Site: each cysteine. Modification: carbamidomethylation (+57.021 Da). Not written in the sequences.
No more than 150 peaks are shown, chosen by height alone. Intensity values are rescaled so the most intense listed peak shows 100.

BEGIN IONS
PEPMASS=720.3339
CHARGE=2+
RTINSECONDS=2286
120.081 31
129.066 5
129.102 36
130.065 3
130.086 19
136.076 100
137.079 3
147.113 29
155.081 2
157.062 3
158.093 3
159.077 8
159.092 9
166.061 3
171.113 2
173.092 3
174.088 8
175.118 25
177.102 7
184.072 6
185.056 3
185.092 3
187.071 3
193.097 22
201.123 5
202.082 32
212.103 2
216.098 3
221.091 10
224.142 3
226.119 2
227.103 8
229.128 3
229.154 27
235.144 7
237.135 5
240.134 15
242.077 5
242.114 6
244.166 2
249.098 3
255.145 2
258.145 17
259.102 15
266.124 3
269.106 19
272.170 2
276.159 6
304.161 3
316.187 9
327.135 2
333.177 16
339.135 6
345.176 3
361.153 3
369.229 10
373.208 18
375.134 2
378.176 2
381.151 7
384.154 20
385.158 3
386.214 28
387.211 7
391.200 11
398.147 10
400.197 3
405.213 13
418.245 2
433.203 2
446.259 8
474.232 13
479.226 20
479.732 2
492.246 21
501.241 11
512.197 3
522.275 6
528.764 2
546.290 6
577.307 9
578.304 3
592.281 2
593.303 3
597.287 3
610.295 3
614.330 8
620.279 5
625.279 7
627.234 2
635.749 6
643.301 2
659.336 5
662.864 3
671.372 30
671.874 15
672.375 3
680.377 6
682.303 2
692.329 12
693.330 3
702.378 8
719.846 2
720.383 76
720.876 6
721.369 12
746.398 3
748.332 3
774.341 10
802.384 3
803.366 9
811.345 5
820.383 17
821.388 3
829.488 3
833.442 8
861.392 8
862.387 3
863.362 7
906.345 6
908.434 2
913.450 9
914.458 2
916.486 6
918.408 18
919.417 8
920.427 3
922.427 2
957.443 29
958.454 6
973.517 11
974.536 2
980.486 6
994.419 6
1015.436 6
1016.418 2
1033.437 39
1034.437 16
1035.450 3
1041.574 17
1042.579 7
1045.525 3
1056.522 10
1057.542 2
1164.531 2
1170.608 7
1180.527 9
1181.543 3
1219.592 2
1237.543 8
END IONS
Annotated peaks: 147.113 y1+ +K, 276.159 y2+ +E, 333.177 y3+ +G, 446.259 y4+ +L, 577.307 y5+ +M, 692.329 y6+ +D, 820.383 y7+ +Q, 957.443 y8+ +H, 479.226 y8++, 1056.522 y9+ +V, 528.764 y9++, 1219.592 y10+ +Y, 610.295 y10++, 221.091 b2+ +GY, 384.154 b3+ +Y, 620.279 b5+ +VH, 748.332 b6+ +Q, 863.362 b7+ +D, 994.419 b8+ +M, 1164.531 b10+ +LG, 129.102 y1-H2O+, 130.086 y1-NH3+, 258.145 y2-H2O+, 802.384 y7-H2O+, 803.366 y7-NH3+, 193.097 a2+, 375.134 int(QDM), 381.151 int(HQD), 400.197 int(YVH), 136.076 immonium Y, 137.079 immonium Y isotope, 385.158 b3+ isotope, 479.732 y8++ isotope, 693.330 y6+ isotope, 821.388 y7+ isotope, 958.454 y8+ isotope
Putative peptide: GYYVHQDMLGEK (very strong, 99%)
Modified residues: none; Theoretical neutral mass: 1438.6551 Da; Precursor mass error: -1.3 ppm; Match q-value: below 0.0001; Order taken from the database: G1-Y2

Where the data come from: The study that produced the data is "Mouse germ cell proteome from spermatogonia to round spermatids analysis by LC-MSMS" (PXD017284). Sample source (organism): Mus musculus. Recorded for this sample: material: male germ cells; time: round spermatids; fraction: fraction 1. Proteolysis: trypsin. MS instrument: Q Exactive HF | fragmentation: HCD.